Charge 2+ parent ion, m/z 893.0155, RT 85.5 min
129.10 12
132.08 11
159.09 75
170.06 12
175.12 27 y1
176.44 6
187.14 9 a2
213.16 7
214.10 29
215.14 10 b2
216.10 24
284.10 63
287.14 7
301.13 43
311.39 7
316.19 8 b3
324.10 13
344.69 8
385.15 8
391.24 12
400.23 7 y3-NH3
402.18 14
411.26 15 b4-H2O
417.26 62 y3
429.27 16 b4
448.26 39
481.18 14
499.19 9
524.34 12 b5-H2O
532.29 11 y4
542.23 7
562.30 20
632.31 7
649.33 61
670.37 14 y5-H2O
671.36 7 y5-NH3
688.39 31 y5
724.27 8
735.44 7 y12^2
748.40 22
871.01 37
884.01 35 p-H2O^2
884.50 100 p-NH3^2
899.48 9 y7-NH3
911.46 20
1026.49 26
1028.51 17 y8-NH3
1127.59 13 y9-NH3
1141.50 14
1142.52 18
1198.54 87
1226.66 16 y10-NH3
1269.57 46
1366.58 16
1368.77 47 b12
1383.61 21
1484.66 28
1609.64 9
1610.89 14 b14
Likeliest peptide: TLTLIVVELDRDKNR (prob. 99%)
Modified residues: none
Monoisotopic mass: 1784.0156 Da
Backbone bonds with an ion: 7 of 14
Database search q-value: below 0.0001
From protein: 30S ribosomal protein S1 (rpsA, A0ABN3ZBF6)
Organism: Bacillus atrophaeus
Residues the ladder does not order: T1-L2, I5-D10, K13-N14
Another precursor seems to contribute: WNTNAGDDYVSNGPFK/2 at m/z 892.90, with 301.13 b2, 391.24 y3, 402.18 b3, 448.26 y4, 562.30 y5, 649.33 y6, 748.40 y7, 911.46 y8, 1026.49 y9, 1198.54 y11, 1269.57 y12, 1383.61 y13, 1484.66 y14

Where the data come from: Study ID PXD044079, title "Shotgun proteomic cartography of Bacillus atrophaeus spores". Sampled organism(s): Bacillus atrophaeus ATCC 9372. Recorded for this sample: strain: ATCC 9372; material: spores; extract: SDS-PAGE single band, trypsin digest. The sample was digested using trypsin. Instrument of acquisition: Q Exactive HF.